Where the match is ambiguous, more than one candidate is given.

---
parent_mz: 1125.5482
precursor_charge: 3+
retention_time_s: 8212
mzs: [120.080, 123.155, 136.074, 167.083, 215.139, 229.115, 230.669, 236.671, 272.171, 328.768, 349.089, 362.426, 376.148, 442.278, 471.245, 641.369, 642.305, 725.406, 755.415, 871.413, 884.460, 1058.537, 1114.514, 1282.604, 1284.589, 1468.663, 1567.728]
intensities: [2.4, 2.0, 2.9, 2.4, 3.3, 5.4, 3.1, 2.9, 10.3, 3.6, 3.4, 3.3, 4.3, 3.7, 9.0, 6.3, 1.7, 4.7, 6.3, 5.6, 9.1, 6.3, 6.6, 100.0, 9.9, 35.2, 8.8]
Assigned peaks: 272.171 y2, 442.278 y3, 641.369 y6, 755.415 y7, 884.460 y8, 1114.514 y10, 1282.604 y12, 1468.663 y14, 1567.728 y15, 471.245 b4, 1058.537 b9, 215.139 a2, 376.148 PDY internal, 120.080 imm F, 136.074 imm Y
Interpretation: EILDLPDYVFPVFGMAVGEPADDENGAAK(+42.01)PR (prob. 0.40)

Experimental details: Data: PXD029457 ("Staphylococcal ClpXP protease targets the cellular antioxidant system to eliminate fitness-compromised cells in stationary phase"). Sample species: Staphylococcus aureus. enzyme=trypsin. Run on Orbitrap Fusion Lumos.